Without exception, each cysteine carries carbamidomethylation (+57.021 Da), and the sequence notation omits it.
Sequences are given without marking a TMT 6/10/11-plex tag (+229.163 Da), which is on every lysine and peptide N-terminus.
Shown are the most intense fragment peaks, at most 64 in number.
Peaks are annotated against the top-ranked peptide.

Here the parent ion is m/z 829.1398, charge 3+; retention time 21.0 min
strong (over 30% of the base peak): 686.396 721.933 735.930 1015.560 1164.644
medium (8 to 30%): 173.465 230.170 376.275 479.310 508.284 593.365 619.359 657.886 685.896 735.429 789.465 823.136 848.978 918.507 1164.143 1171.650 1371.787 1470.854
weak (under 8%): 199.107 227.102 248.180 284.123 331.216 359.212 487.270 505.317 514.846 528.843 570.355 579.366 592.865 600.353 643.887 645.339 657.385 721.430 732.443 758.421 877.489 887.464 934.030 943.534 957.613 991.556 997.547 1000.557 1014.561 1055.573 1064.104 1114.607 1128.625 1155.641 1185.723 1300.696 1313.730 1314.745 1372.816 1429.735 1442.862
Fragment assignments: 376.28 y1, 505.32 y2, 619.36 y3, 732.44 y4, 789.47 y5, 918.51 y6, 1015.56 y7, 508.28 y7++, 1171.65 y9, 1300.70 y10, 1429.74 y11, 943.53 y13++, 1064.10 y16++, 359.21 b1, 487.27 b3, 600.35 b4, 957.61 b5, 479.31 b5++, 528.84 b6++, 1185.72 b7, 593.37 b7++, 657.89 b8++, 1371.79 b9, 686.40 b9++, 1470.85 b10, 735.93 b10++, 848.98 b12++, 877.49 b13++, 934.03 b14++, 1055.57 b16++, 997.55 y7-H2O, 991.56 y14-NH3++, 331.22 a1, 1442.86 a10, 823.14 prec-H2O+++, 199.11 internal-PE-CO, 227.10 internal-PE, 284.12 internal-PEG, 230.17 whole tag
Leading candidate: EGALKVEEGVPEGLNEK 0.99
Mods: only the fixed ones | Molecular formula: C101[13C]12H188N23[15N]3O35 | Theoretical neutral mass: 2484.4044 Da | Error: -2.7 ppm | Backbone bonds with an ion: 15 of 16 | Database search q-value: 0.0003 | Protein's organism: Chaetomium thermophilum | Observed mass: 2484.398 Da | Residues whose order the peaks leave open: G2-A3

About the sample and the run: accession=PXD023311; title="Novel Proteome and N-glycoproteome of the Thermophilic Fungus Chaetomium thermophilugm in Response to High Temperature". The biological source of the sample is Thermochaetoides thermophila. Sample conditions: strain: CGMCC 3.17990; material: mycelium; medium: CCM medium; time: 3 days growth; temperature: 30, 50 and 55 °C mixed in one TMT set; fraction: 7. Cleaved with trypsin. Fragment spectra were generated by HCD and measured on Q Exactive Plus.